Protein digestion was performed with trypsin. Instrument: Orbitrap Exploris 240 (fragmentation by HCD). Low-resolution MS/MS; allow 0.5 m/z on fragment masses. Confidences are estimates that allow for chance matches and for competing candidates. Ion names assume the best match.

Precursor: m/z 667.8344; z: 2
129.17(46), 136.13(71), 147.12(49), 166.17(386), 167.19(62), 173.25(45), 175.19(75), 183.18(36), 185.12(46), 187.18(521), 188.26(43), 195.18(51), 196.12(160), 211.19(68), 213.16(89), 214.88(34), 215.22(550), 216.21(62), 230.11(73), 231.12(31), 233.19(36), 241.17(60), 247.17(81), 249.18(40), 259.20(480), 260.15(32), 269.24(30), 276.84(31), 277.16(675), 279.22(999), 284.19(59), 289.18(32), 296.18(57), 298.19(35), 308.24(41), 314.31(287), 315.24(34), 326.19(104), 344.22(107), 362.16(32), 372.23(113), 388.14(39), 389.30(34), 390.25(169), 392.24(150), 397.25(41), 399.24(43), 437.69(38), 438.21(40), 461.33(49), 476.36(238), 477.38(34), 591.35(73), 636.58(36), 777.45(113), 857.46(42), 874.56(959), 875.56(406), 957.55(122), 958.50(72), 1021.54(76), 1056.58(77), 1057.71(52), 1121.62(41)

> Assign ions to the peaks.
175.19,y1
476.36,y4
591.35,y5
777.45,y7
874.56,y8
1021.54,y9
215.22,b2
314.31,b3
461.33,b4
372.23,y3-17
857.46,y8-17
296.18,b3-18
187.18,a2
477.38,y4 isotope
875.56,y8 isotope

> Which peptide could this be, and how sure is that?
TLVM[Oxidation]PGEDSTIR
Assignment confidence: secure, 99%

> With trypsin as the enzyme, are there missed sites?
Missed sites: 0.

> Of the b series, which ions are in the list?
b2, b3 and b4.

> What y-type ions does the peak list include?
y1, y4, y5, y7, y8 and y9.

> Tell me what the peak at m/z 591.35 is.
The peak at m/z 591.35 is the ion y5, which here means the last 5 residues (DSTIR), charge 1+.